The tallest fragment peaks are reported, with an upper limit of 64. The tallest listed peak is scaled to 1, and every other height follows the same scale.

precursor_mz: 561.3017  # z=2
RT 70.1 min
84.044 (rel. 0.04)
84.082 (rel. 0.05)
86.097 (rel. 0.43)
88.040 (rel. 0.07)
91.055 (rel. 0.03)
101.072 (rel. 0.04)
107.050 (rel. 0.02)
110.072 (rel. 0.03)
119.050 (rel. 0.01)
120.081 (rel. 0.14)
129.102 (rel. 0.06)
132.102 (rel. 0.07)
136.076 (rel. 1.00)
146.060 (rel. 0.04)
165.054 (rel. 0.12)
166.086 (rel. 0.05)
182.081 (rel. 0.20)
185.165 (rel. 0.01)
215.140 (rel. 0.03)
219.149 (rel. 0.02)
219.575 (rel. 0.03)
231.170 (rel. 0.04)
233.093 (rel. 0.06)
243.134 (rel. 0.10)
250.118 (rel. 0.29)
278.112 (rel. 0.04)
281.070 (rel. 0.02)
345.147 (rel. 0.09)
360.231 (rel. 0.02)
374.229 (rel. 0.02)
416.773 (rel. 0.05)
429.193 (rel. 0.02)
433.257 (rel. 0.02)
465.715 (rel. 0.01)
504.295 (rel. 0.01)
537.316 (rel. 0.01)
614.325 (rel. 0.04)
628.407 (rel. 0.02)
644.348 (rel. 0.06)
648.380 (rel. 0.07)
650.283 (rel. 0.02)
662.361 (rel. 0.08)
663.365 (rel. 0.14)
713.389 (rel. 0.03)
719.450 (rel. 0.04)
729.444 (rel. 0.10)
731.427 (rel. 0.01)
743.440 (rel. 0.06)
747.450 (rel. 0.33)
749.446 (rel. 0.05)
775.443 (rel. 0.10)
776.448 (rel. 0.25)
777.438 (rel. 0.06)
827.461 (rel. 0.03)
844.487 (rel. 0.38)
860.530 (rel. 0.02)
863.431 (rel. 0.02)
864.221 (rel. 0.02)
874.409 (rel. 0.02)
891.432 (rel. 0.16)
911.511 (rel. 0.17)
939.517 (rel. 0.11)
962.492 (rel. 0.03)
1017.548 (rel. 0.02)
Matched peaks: y1+ 132.102; y2+ 231.170; y5+ 628.407; y6+ 743.440; y7+ 844.487; b2+ 278.112; b5+ 650.283; b7+ 891.432; y7-NH3+ 827.461; b7-NH3+ 874.409; a2+ 250.118; a7+ 863.431; imm(Q-NH3) 84.044; imm(L/I) 86.097; imm(D) 88.040; imm(Q) 101.072; imm(Y) 136.076
Proposed sequence: NYTDRIQVL (99%)
Monoisotopic mass: 1120.5877 Da; Precursor error: +1.0 ppm; Intensity explained: 48%; Bond coverage: 6 of 8; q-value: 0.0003; Species: Homo sapiens; Observed mass: 1120.589 Da

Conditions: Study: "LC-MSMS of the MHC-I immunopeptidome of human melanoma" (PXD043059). Organism(s): Homo sapiens. Sample details: extract: MHC class I immunoprecipitated peptides. The samples were not digested with a protease. The mass spectrometer was orbitrap.